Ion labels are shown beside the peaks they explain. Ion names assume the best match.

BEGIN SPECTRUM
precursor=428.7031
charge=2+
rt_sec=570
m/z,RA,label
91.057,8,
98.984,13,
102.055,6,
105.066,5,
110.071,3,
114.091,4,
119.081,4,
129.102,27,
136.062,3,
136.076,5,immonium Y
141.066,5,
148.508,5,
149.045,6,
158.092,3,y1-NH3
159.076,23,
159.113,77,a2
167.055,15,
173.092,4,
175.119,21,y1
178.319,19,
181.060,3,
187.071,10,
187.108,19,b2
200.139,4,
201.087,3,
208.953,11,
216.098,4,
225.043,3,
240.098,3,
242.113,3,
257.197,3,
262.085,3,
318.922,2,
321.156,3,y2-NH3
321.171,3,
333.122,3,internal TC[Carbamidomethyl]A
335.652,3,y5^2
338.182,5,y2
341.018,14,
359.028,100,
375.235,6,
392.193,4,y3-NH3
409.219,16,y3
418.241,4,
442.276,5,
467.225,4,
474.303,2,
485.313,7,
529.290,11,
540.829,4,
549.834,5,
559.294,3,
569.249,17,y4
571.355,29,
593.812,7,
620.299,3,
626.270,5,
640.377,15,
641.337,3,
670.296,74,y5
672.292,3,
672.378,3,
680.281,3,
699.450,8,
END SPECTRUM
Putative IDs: {"SVTC[Carbamidomethyl]AYR": "98%"}
Molecular formula: C35H57N11O12S | Precursor mass error: +0.9 ppm | Explained intensity: 36% | Cleavages seen: 5 of 6 | Neutral mass: 855.392 Da | Residues whose order the peaks leave open: S1-V2

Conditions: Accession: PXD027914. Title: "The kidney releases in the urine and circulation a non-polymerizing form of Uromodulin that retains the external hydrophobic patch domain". Experimental condition: organism: Homo sapiens; method: Orbitrap Fusion Lumos, trypsin digest, EThcD. The protease used was trypsin. MS/MS fragmentation: HCD.